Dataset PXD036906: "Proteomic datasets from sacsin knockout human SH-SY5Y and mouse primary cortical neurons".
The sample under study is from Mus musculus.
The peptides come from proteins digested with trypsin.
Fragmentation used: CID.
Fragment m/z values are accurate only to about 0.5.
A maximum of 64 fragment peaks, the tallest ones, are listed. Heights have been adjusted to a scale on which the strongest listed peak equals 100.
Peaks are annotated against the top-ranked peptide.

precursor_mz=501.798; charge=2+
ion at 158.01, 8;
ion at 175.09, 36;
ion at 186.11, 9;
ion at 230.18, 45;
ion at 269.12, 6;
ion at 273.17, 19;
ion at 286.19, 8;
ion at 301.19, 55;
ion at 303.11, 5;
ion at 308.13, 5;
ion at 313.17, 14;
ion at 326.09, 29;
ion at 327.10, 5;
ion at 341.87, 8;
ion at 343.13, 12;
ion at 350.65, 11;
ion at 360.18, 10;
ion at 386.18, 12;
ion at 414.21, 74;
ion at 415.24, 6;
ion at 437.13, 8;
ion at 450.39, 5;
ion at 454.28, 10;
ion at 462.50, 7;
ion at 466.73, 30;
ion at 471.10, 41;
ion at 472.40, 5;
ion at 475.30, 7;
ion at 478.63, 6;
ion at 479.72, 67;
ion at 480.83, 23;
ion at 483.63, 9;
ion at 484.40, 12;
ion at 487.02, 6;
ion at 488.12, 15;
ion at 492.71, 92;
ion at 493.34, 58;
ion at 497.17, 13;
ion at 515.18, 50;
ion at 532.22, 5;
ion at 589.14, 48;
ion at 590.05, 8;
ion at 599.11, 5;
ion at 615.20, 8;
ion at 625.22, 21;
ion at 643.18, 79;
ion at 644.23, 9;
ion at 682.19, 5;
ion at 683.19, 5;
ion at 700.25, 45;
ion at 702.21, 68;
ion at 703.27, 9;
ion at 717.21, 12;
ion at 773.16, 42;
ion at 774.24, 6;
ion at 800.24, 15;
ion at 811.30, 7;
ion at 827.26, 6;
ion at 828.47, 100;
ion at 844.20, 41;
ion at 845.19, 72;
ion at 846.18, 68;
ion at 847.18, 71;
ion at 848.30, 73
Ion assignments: y1 +R = 175.09, y2 +Q = 303.11, y3 +G = 360.18, y4 +Q = 488.12, y5 +T = 589.14, y6 +I = 702.21, b1 +[TMT6plex]-A = 301.19, b2 +I = 414.21, b3 +T = 515.18, b4 +Q = 643.18, b5 +G = 700.25, b6 +Q = 828.47, y1-NH3 = 158.01, b3-H2O = 497.17, b4-H2O = 625.22, b5-H2O = 682.19, b6-NH3 = 811.30, a1 = 273.17, a2 = 386.18, y5-H2O^2+ or y2-NH3 = 286.19, parent-H2O^2+ = 492.71, b2 M+1 = 415.24, y5 M+1 = 590.05, b4 M+1 = 644.23, y6 M+1 = 703.27
First choice: [TMT6plex]-AITQGQR
Confidence: high
Other candidates: none found
Modifications: a TMT 6/10/11-plex tag on the N-terminus
Formula: C39[13C]4H76N13[15N]O13
Theoretical neutral mass: 1001.5821 Da
Intensity explained: 48%
Bonds covered: 6 of 6
Protein: FLYWCH-type zinc finger-containing protein 1 (Flywch1, Q8CI03)
Stretches of unproven order: none